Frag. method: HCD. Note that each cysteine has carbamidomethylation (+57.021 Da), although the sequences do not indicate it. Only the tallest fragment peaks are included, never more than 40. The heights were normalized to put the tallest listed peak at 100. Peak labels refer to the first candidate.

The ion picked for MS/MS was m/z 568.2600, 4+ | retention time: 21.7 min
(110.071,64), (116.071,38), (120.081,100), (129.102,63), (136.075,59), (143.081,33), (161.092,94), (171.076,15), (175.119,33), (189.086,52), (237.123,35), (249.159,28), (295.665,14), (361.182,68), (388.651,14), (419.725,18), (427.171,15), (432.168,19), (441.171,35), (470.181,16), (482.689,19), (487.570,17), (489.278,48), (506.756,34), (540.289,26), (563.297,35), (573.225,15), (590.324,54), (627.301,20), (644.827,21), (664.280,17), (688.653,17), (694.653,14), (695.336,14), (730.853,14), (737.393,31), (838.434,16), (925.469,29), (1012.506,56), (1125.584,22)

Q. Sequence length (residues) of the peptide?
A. Residues: 20.

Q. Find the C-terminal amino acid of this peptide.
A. That is arginine (R).

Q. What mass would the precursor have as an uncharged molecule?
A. Neutral mass = 4 × (m/z − 1.00728) = 2269.011 Da.

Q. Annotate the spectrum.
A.
imm H 110.071
imm F 120.081
imm Y 136.075
a2 161.092
b2-H2O 171.076
y1 175.119
b2 189.086
y5^2+ 295.665
y3 361.182
y7^2+ 419.725
b8-H2O^2+ 432.168
b8^2+ 441.171
b9-H2O^2+ 482.689
y4 489.278
y9^2+ 506.756
y10^2+ 563.297
b10^2+ 573.225
y5 590.324
y16^3+ 627.301
y11^2+ 644.827
b12-H2O^2+ 664.280
y18^3+ 694.653
y6 737.393
y7 838.434
y8 925.469
y9 1012.506
y10 1125.584

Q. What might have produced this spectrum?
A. TSSDHTDHTYLSSTFTKGER
Est. probability: 90%
Also possible: -

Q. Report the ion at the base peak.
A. m/z: 120.081 | Ion: imm F | Description: the immonium ion of phenylalanine

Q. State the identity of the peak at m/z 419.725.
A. The signal at m/z 419.725 corresponds to y7^2+, namely the last 7 residues (TFTKGER), charge 2+.

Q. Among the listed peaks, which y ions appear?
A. y1, y3, y4, y5, y6, y7, y8, y9, y10, y11, y16 and y18.

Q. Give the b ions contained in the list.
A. b2, b8 and b10.